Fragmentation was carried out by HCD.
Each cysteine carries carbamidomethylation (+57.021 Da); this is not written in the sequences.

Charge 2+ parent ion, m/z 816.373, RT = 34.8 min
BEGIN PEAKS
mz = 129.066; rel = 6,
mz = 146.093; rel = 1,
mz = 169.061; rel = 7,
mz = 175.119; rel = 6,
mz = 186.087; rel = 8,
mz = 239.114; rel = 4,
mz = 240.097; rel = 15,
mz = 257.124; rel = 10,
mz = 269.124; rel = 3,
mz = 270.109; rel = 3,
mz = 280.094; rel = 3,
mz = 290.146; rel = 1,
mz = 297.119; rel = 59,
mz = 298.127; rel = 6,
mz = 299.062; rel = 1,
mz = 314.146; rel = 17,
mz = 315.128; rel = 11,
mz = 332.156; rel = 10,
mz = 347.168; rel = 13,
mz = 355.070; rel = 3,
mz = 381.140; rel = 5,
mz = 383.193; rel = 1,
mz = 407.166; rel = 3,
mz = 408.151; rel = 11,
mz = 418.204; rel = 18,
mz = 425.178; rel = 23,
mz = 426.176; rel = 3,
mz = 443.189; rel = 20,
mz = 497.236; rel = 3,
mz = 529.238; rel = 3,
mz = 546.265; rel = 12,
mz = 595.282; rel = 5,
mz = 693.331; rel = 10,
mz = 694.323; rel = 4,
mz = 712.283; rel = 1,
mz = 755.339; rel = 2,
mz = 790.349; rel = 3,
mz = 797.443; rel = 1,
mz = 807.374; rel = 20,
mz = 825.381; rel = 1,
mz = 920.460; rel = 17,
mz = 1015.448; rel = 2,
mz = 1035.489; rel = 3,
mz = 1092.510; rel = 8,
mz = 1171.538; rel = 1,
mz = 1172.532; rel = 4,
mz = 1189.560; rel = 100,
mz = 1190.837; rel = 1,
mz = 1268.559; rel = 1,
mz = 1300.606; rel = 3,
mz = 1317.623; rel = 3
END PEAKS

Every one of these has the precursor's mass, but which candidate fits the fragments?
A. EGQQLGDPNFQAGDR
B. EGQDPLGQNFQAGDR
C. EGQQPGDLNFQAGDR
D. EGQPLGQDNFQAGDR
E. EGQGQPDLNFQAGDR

EGQQPGDLNFQAGDR, choice C. Match counts for b and y ions: 13 for A, 10 for B, 17 for C, 10 for D and 13 for E.

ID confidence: 0.99
Fragment annotation: 175.119 -> y1; 290.146 -> y2; 347.168 -> y3; 418.204 -> y4; 546.265 -> y5; 693.331 -> y6; 807.374 -> y7; 920.460 -> y8; 1035.489 -> y9; 1092.510 -> y10; 1189.560 -> y11; 595.282 -> y11++; 1317.623 -> y12; 315.128 -> b3; 443.189 -> b4; 712.283 -> b7; 825.381 -> b8; 529.238 -> y5-NH3; 790.349 -> y7-NH3; 1171.538 -> y11-H2O; 1172.532 -> y11-NH3; 1300.606 -> y12-NH3; 169.061 -> b2-H2O; 297.119 -> b3-H2O; 425.178 -> b4-H2O; 1268.559 -> b12-NH3; 129.066 -> AG internal; 186.087 -> GQ internal; 257.124 -> QQ internal; 270.109 -> PGD internal; 314.146 -> GQQ internal; 383.193 -> PGDL internal; 497.236 -> PGDLN internal